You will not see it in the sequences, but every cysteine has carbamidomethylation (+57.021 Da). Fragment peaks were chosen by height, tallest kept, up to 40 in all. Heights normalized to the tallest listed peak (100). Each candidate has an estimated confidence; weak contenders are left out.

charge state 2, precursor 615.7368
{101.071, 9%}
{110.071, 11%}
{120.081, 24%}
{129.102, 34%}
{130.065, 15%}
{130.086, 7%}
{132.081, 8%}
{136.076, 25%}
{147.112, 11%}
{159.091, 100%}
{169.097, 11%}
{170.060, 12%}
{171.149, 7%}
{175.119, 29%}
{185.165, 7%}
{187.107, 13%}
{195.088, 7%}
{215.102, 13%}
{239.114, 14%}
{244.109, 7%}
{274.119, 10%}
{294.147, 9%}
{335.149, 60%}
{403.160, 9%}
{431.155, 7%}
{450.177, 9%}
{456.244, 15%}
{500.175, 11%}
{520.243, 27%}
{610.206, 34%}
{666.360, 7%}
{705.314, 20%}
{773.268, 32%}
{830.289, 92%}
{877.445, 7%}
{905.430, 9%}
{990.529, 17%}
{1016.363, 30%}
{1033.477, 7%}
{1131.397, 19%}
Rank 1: VDWGYCDCR, almost certain, 99%
Modified residues: only the fixed ones
Calculated mass: 1229.4594 Da
Error: -0.3 ppm
Share of listed intensity explained: 60%
Species: Homo sapiens
Peaks accounted for: imm(W) (159.091); y6 (830.289); y2 (335.149); y4 (610.206); y5 (773.268); y7 (1016.363); y1 (175.119); imm(Y) (136.076); y8 (1131.397); a2 (187.107); b2 (215.102); y7-NH3++ (500.175); y3 (450.177); int(WG) (244.109)

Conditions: This one is from Homo sapiens. Recorded for this sample: material: ejaculated spermatozoa. Digestion was done with trypsin. The spectra were recorded with HCD fragmentation.